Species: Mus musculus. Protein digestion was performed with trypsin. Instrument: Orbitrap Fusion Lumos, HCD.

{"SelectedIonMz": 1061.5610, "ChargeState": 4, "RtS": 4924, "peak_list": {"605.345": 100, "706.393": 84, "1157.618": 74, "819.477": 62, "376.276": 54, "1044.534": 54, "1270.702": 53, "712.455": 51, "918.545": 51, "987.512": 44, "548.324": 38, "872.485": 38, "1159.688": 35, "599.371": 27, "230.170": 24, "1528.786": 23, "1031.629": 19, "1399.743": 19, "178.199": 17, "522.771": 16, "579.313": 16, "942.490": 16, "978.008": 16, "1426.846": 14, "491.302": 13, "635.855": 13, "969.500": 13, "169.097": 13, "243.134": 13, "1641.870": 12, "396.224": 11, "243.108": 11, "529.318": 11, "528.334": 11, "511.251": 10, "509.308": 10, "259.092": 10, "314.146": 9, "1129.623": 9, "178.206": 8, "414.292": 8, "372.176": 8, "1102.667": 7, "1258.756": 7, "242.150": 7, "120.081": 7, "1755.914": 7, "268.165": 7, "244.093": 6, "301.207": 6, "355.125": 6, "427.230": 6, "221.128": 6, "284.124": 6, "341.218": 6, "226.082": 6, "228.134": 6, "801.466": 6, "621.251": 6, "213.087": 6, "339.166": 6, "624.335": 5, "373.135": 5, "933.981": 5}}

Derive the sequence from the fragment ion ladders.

Precursor m/z 1061.5610, charge 4+, neutral mass 4242.215 Da.

y-ion ladder, read starting at the C-terminus, from H2O plus a proton (19.018):
y1 376.276: +357.258 = K(+229.16)
y2 491.302: +115.026 = D
y3 548.324: +57.022 = G
y4 605.345: +57.021 = G
y5 706.393: +101.048 = T
y6 819.477: +113.084 = L/I
y7 918.545: +99.068 = V
y8 1031.629: +113.084 = L/I
y9 1102.667: +71.038 = A
y10 1159.688: +57.021 = G
y11 1258.756: +99.068 = V
y13 1426.846: +168.090 = possibly A + P
Remainder from the last y ion to MH+: 2816.38 = a stretch of undetermined residues

b ladder as read from the N-terminus, with a proton (1.007) as the base:
b1 301.207: +300.200 = A with the terminal +229.16
b2 414.292: +113.085 = L/I
b3 528.334: +114.042 = N
b4 599.371: +71.037 = A
b5 712.455: +113.084 = L/I
b6 872.485: +160.030 = C(+57.02)
b7 987.512: +115.027 = maybe D
b8 1044.534: +57.022 = G
b9 1157.618: +113.084 = L/I
b10 1270.702: +113.084 = L/I
b11 1399.743: +129.041 = E
b12 1528.786: +129.043 = E
b13 1641.870: +113.084 = L/I
b14 1755.914: +114.044 = N

Joining the ladders at b 1755.914 and y 1426.846: 1061.47 = a stretch of undetermined residues

What the steps support is (tmt)-ALNALC(cam)<gap 115.027>GLLEELN<gap 1061.47><gap 168.090>VGALVLTGGDK(tmt); they leave the rest open. Each L may be isoleucine.

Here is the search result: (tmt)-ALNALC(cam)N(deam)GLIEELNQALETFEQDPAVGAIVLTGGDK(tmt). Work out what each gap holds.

N(deam) accounts for the 115.027 gap (calc. 115.027).
QALETFEQD accounts for the 1061.47 gap (calc. 1061.467).
PA accounts for the 168.090 gap (calc. 168.090).
Calculated mass 4242.214 Da; observed 4242.215 Da.

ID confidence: secure
Peak annotations: 376.276 = y(1)+ | 491.302 = y(2)+ | 548.324 = y(3)+ | 605.345 = y(4)+ | 706.393 = y(5)+ | 819.477 = y(6)+ | 918.545 = y(7)+ | 1031.629 = y(8)+ | 1102.667 = y(9)+ | 1159.688 = y(10)+ | 1258.756 = y(11)+ | 1426.846 = y(13)+ | 301.207 = b(1)+ | 414.292 = b(2)+ | 528.334 = b(3)+ | 599.371 = b(4)+ | 712.455 = b(5)+ | 872.485 = b(6)+ | 987.512 = b(7)+ | 1044.534 = b(8)+ | 1157.618 = b(9)+ | 1270.702 = b(10)+ | 1399.743 = b(11)+ | 1528.786 = b(12)+ | 1641.870 = b(13)+ | 1755.914 = b(14)+ | 801.466 = y(6)-H2O+ | 969.500 = b(7)-H2O+ | 1129.623 = a(9)+ | 169.097 = PA internal | 213.087 = DP internal | 228.134 = LN internal | 242.150 = GAI internal | 243.108 = NQ internal | 243.134 = IE internal | 244.093 = QD internal | 259.092 = EE internal | 268.165 = PAV internal | 284.124 = DPA internal | 314.146 = NQA internal | 341.218 = VGAI internal | 355.125 = EQD-H2O internal | 372.176 = IEE internal | 373.135 = EQD internal | 396.224 = PAVGA internal | 427.230 = LNQA internal | 509.308 = PAVGAI internal | 120.081 = F immonium | 230.170 = intact tag